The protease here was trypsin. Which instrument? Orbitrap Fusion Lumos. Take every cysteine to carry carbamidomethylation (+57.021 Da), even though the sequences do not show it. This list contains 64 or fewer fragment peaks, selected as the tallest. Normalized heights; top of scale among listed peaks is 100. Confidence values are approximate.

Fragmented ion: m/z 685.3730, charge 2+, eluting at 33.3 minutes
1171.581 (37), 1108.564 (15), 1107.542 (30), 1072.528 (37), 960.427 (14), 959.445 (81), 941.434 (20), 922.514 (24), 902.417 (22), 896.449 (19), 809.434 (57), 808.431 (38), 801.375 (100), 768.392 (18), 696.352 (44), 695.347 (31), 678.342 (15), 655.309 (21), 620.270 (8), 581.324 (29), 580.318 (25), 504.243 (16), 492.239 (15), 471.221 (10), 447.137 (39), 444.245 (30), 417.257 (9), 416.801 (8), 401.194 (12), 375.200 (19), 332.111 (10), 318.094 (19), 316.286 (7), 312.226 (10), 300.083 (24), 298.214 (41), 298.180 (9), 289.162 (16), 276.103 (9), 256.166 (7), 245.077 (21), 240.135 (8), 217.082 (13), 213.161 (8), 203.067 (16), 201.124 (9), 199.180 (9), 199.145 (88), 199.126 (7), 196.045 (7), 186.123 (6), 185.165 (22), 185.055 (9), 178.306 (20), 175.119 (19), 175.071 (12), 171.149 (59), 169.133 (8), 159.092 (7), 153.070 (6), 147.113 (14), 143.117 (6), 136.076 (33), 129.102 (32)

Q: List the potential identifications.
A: VVVLGTPAEEGGGGK - confident

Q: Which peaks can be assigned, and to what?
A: y1-H2O at 129.102 | y1 at 147.113 | a2 at 171.149 | y2-H2O at 186.123 | b2 at 199.145 | b3 at 298.214 | y5 at 375.200 | y9^2+ at 401.194 | y11-H2O^2+ at 471.221 | y6 at 504.243 | y9 at 801.375 | y10 at 902.417 | y11-H2O at 941.434 | y11 at 959.445 | y12 at 1072.528
Likely also present: VVGAM[Oxidation]QLYSTER, charge 2, m/z 685.35; its peaks: y1 at 175.119 | b3 at 256.166 | y4 at 492.239 | y5 at 655.309 | y6 at 768.392 | y7 at 896.449